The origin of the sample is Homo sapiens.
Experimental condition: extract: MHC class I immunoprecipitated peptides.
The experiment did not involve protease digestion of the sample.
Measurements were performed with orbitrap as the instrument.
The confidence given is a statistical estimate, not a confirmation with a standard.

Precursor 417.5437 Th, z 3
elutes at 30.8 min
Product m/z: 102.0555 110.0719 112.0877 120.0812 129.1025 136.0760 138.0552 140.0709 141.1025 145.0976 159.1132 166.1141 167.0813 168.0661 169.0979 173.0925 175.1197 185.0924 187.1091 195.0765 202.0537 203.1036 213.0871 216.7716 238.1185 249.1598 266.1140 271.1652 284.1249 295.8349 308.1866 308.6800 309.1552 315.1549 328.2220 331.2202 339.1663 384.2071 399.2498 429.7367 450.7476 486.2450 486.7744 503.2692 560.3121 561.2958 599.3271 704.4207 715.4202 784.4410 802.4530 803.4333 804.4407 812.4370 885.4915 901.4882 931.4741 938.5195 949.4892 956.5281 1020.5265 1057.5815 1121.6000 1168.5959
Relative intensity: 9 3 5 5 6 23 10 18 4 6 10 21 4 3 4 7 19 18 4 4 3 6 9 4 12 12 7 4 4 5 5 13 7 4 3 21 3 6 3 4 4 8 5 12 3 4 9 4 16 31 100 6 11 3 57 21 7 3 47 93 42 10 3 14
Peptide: ETAM(+15.99)SVIGDRR, 99%
Bonds covered: 9 of 10
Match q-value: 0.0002
Protein match: Huntingtin-interacting protein K (HYPK, Q9NX55)
Position in protein: 53-63
Taxon: Homo sapiens
Precursor neutral mass: 1249.609 Da
Annotated peaks:
175.1197 y1
331.2202 y2
166.1141 y2++
503.2692 y4
308.6800 y5++
715.4202 y6
802.4530 y7
949.4892 y8
1020.5265 y9
561.2958 y10++
486.2450 y4-NH3
599.3271 y5-NH3
784.4410 y7-H2O
885.4915 y8-CH4SO
931.4741 y8-H2O
956.5281 y9-CH4SO
1057.5815 y10-CH4SO
213.0871 b2-H2O
284.1249 b3-H2O
102.0555 a1
203.1036 a2
145.0976 int(TA-CO)
159.1132 int(SV-CO)
169.0979 int(SV-H2O)
173.0925 int(TA)
187.1091 int(SV)
112.0877 imm. R-NH3